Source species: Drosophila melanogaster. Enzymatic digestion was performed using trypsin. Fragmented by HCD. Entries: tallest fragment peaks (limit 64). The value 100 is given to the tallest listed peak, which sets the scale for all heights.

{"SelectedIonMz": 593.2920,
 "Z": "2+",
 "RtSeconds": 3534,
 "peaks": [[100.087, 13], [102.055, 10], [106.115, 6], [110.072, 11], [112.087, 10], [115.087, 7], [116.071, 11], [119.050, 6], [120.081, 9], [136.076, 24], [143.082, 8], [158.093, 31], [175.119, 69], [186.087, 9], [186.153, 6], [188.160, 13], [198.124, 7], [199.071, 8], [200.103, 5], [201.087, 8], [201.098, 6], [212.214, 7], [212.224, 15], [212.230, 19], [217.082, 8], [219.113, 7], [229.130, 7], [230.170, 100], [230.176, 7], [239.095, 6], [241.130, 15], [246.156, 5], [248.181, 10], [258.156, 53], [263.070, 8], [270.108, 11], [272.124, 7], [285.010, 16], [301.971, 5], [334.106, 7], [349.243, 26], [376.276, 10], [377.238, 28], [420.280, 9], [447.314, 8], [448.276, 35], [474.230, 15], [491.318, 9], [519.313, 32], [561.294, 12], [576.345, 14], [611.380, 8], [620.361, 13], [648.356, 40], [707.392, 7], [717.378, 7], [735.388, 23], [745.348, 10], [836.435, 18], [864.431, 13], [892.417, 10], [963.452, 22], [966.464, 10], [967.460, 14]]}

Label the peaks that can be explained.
{"175.119": "y1 +R", "377.238": "b1 +(tmt)-F", "448.276": "b2 +A", "519.313": "b3 +A", "648.356": "b4 +E", "735.388": "b5 +S", "864.431": "b6 +E", "158.093": "y1-NH3", "258.156": "y2-CH4SO", "474.230": "y4-CH4SO", "745.348": "y7-CH4SO", "717.378": "b5-H2O", "349.243": "a1", "420.280": "a2", "491.318": "a3", "620.361": "a4", "707.392": "a5", "836.435": "a6", "561.294": "precursor-CH4SO 2+", "272.124": "int(AAE)", "102.055": "imm. E", "112.087": "imm. R-NH3", "120.081": "imm. F", "230.170": "cleaved tag"}

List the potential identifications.
(tmt)-FAAESEM(ox)R
Posterior probability: 99%

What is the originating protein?
DNA replication licensing factor Mcm2 (Mcm2, P49735), residues 97 to 104.

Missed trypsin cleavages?
No site was missed.

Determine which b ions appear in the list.
b1, b2, b3, b4, b5 and b6.

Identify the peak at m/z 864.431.
The ion b6 accounts for m/z 864.431: the first 6 residues (FAAESE), charge 1+.